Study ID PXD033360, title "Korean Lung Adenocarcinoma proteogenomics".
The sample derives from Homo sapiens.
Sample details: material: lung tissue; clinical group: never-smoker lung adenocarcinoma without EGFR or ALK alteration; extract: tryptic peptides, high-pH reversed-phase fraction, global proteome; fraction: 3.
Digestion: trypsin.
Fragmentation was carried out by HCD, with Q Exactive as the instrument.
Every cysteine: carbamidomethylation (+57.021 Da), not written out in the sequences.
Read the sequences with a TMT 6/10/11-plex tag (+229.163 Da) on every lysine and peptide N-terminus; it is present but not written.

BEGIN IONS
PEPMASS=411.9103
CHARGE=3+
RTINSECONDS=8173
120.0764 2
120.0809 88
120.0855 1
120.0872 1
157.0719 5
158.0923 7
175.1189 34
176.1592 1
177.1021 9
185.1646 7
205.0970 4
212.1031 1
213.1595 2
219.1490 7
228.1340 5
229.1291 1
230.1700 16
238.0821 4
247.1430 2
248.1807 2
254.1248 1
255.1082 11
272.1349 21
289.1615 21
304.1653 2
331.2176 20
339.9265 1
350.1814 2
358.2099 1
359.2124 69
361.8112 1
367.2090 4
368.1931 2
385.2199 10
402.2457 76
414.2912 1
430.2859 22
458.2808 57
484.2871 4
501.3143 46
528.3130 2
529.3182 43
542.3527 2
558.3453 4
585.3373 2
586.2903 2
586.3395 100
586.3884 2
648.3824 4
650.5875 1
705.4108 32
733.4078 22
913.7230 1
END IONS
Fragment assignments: y1 (175.12), y2 (289.16), y3 (402.25), y4 (501.31), y5 (648.38), y6 (705.41), b1 (359.21), b2 (458.28), b3 (529.32), b4 (586.34), b5 (733.41), y1-17 (158.09), y2-17 (272.13), y3-17 (385.22), y4-17 (484.29), a1 (331.22), a2 (430.29), a4 (558.35), int. GF-28 (177.10), int. VL-28 (185.16), int. GF (205.10), int. VL (213.16), int. FV-28 (219.15), int. LN (228.13), int. FV (247.14), int. GFV (304.17), imm F (120.08), whole tag (230.17)
Best hit: EVAGFVLNR, probability 99%
Modified residues: only the fixed ones | Formula: C53[13C]4H93N14[15N]O15 | Mass error: +0.9 ppm | Intensity explained: 93% | Cleavages seen: 8 of 8 | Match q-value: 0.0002 | Protein match: Lambda-crystallin homolog (CRYL1, Q9Y2S2) | Organism: Homo sapiens | Stretches of unproven order: none